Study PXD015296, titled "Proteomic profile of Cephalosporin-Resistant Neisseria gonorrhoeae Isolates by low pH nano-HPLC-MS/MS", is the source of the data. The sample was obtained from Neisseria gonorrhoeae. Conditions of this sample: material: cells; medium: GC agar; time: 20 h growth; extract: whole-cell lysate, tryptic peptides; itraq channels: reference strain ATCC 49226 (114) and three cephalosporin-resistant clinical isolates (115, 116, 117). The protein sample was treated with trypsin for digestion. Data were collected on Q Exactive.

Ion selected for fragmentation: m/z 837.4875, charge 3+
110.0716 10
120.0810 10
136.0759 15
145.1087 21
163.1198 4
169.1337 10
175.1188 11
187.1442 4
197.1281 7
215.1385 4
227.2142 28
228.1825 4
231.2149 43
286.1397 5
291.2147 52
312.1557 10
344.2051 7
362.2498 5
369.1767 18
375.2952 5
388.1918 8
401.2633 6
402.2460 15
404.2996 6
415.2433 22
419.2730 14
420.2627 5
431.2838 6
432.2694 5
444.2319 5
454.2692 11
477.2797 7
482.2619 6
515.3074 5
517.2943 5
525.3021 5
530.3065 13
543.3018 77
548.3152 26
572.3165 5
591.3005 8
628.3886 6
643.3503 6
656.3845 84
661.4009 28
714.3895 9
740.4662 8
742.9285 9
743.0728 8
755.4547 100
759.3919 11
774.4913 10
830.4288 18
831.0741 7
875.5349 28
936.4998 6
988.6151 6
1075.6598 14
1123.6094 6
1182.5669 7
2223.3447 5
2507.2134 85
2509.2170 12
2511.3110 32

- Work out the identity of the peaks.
  291.2147,y1
419.2730,y2
548.3152,y3
661.4009,y4
774.4913,y5
875.5349,y6
988.6151,y7
1075.6598,y8
344.2051,b3
415.2433,b4
543.3018,b5
656.3845,b6
755.4547,b7
401.2633,y2-H2O
402.2460,y2-NH3
530.3065,y3-H2O
515.3074,a5
628.3886,a6
169.1337,VP-CO internal
187.1442,LT-CO internal
197.1281,VP internal
215.1385,LT internal
286.1397,DGL internal
312.1557,PVD internal
369.1767,PVDG internal
482.2619,PVDGL internal
145.1087,whole tag

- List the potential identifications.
  (itraq4)-AAGAQLVPVDGLAQSLTLIEQK(itraq4)
Match confidence: high, 99%
Further peaks fit a co-eluting peptide: (itraq4)-AGDIAAAIGLK(itraq4)DVTTGETLC(cam)AESAPIILER, 4+, precursor 836.70. Ions: y1 175.1188, b5 572.3165, b6 643.3503, b7 714.3895, y6 740.4662